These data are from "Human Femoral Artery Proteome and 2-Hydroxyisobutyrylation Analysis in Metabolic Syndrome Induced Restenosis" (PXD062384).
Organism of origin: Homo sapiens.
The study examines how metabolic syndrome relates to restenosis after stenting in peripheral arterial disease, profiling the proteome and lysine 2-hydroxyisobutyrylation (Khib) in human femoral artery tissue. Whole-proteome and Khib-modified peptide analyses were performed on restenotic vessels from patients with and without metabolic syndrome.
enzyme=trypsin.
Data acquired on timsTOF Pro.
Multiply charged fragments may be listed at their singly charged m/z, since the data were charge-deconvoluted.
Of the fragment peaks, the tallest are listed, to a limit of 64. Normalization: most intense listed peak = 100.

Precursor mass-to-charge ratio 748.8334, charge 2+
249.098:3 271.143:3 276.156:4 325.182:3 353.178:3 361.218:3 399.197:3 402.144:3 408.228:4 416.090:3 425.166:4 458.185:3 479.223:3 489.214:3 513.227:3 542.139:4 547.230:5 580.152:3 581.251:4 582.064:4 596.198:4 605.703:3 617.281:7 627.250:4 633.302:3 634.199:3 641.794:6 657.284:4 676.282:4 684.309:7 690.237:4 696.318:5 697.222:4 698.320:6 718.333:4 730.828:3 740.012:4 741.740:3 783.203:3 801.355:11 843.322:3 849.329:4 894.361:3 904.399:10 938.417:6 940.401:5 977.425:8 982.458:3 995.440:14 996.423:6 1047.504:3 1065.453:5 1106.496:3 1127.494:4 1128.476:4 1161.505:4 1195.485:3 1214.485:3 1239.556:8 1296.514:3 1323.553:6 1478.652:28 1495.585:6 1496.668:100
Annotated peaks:
prec+ 1496.668
y8+ 995.440
y6+ 801.355
y8-H2O+ 977.425
y10+ 1239.556
y11++ 684.309
y7+ 938.417
b6+ 696.318
b3-H2O+ 353.178
b8-H2O+ 894.361
y8-H2O++ 489.214
b10-H2O+ 1195.485
y3+ 399.197
Top candidate: EQLMGHSEWDHK (0.99)
PTMs: none; Mass error: +0.6 ppm; Bonds covered: 6 of 11; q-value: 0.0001; Source protein: cGMP-inhibited 3',5'-cyclic phosphodiesterase 3A (PDE3A, Q14432); Location: 319-330; Taxon: Homo sapiens; Residues whose order the peaks leave open: L3-M4, S7-W9, D10-K12